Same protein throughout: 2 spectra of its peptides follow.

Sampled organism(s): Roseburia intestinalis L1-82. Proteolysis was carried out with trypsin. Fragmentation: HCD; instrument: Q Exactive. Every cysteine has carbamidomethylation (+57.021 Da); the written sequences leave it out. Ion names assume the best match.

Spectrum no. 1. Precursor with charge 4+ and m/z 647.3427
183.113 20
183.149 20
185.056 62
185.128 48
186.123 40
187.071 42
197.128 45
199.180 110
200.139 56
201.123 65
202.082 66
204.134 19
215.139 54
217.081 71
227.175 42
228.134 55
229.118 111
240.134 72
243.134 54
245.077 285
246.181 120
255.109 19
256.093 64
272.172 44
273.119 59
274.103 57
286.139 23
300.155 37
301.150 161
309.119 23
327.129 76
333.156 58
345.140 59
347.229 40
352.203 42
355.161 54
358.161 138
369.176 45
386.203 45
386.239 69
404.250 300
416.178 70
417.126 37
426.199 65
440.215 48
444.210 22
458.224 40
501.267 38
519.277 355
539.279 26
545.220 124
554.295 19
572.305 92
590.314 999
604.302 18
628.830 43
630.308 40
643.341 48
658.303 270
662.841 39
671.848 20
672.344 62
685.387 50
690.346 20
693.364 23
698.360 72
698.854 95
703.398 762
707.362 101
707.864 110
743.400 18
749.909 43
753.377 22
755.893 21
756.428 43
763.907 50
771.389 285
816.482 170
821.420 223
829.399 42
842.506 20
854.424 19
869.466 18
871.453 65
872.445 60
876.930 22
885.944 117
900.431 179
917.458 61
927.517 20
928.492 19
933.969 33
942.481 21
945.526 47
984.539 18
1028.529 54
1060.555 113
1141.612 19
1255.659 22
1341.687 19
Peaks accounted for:
  590.314 y6
  703.398 y7
  519.277 y5
  404.250 y4
  245.077 internal DE
  771.389 b7
  658.303 b6
  821.420 b15 2+
  900.431 b8
  816.482 y8
  301.150 b3
  358.161 internal DEL
  545.220 b5
  246.181 y2
  885.944 b16 2+
  1060.555 y10
  229.118 internal ID
  707.864 b13 2+ isotope
  199.180 internal LI-CO
  707.362 b13 2+
  698.854 b13-NH3 2+
  572.305 y6-H2O
  698.360 b13-H2O 2+
  217.081 internal DE-CO
  416.178 b4
  386.239 y4-H2O
  202.082 internal NS
  201.123 internal TV
  256.093 internal DGT-H2O
  273.119 internal NSA
  345.140 internal ADGT
  274.103 internal DGT
  200.139 internal LN-CO
  228.134 internal LN
  215.139 internal EL-CO
  243.134 internal EL
  1028.529 b9
  685.387 y7-H2O
  763.907 b14 2+
  185.128 internal AI
  945.526 y9
  386.203 b7 2+
  187.071 internal AD
  227.175 internal LI
  352.203 y7 2+
  347.229 y3
  630.308 a6
  186.123 b2
  662.841 b12-H2O 2+
  501.267 y5-H2O
  417.126 internal GN[Deamidated]DE
  300.155 internal AID
  933.969 b17-NH3 2+
  876.930 b16-H2O 2+
  1255.659 b11
  753.377 b7-H2O
  942.481 b17 2+
  927.517 y9-H2O
  183.113 internal TV-H2O
  671.848 b12 2+
  1141.612 b10
  255.109 internal NSA-H2O
  928.492 y9-NH3
Call: KGN[Deamidated]DELIEKLNSAIDELLADGTVK
P(correct): 0.98
Lower-ranked matches: none

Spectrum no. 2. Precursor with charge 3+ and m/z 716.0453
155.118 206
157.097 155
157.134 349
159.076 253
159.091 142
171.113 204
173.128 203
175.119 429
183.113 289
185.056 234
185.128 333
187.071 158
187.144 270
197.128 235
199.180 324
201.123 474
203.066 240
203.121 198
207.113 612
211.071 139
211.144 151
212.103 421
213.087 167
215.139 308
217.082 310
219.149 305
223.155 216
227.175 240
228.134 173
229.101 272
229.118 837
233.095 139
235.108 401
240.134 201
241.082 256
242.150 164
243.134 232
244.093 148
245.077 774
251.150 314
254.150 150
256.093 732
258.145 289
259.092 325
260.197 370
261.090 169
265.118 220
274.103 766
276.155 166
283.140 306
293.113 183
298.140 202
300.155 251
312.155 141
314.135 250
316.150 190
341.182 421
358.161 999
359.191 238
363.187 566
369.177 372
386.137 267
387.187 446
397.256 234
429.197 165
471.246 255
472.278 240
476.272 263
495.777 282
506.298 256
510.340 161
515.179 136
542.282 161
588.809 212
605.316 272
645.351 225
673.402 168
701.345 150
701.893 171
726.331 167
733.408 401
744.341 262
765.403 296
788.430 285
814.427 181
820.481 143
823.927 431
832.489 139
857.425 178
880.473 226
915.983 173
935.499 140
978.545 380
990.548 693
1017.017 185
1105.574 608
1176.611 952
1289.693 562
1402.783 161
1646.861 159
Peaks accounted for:
  358.161 internal IDE
  1176.611 y11
  229.118 b2
  274.103 internal N[Deamidated]SA
  256.093 internal N[Deamidated]SA-H2O
  990.548 y9
  1105.574 y10
  363.187 y3
  1289.693 y12
  201.123 a2
  387.187 b4
  823.927 y15 2+
  733.408 y6
  369.177 b4-H2O
  258.145 y2-H2O
  495.777 y9 2+
  605.316 y5
  476.272 y4
  744.341 b7
  471.246 internal IDEL
  300.155 internal AID
  359.191 a4
  880.473 y16 2+
  645.351 y12 2+
  588.809 y11 2+
  298.140 b3-H2O
  316.150 b3
  1017.017 y19 2+
  857.425 b8
  915.983 y17 2+
  701.893 y13 2+
  726.331 b7-H2O
  276.155 y2
  429.197 internal AIDE
  1402.783 y13
  1646.861 y15
  244.093 internal ADG
Call: LN[Deamidated]SAIDELLADGTVKEISEK
P(correct): 0.99
Lower-ranked matches: none

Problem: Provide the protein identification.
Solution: ABC transporter, substrate-binding protein, family 3 (RIL182_00217, C7GCP2).

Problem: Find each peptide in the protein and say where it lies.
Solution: KGNDELIEKLNSAIDELLADGTVK (247-270), LNSAIDELLADGTVKEISEK (256-275).

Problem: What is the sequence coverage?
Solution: 10% of the sequence (29 out of 284 residues).